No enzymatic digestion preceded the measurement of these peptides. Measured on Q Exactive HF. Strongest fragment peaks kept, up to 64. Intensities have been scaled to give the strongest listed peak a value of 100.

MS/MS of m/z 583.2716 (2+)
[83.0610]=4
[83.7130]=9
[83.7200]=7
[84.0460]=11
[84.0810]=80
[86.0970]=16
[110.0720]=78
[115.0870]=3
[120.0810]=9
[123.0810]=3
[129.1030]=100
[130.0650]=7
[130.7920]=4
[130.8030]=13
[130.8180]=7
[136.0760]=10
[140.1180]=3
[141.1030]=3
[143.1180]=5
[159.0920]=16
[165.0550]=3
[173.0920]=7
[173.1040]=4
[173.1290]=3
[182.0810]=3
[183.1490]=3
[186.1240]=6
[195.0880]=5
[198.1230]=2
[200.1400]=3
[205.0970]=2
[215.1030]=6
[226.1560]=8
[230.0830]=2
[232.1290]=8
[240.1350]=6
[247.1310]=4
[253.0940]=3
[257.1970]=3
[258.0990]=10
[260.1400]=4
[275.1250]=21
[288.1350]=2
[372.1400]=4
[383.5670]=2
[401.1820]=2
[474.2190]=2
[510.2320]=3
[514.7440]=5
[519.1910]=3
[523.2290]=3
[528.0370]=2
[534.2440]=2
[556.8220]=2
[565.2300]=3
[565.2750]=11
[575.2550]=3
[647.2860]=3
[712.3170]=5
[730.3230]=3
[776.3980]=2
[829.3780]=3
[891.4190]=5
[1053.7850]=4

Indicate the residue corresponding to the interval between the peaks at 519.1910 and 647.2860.
The residue matching the gap of 128.0950 is lysine (K), residue mass 128.0950.

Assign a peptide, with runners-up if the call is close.
HHDEKTWNV
Assignment confidence: firm, 99%

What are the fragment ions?
mz,ion
232.1290,y2
776.3980,y6
891.4190,y7
514.7440,y8(2+)
275.1250,b2
519.1910,b4
647.2860,b5
215.1030,y2-NH3
401.1820,y3-NH3
372.1400,b3-H2O
730.3230,b6-H2O
247.1310,a2
474.2190,internal-DEKT
510.2320,internal-HDEK
84.0810,Imm-K-NH3
110.0720,Imm-H
159.0920,Imm-W

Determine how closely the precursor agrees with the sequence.
Theory gives m/z 583.2729; the error is then -2.2 ppm.

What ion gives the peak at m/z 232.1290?
Peak m/z 232.1290 -> y2: the last 2 residues (NV), charge 1+.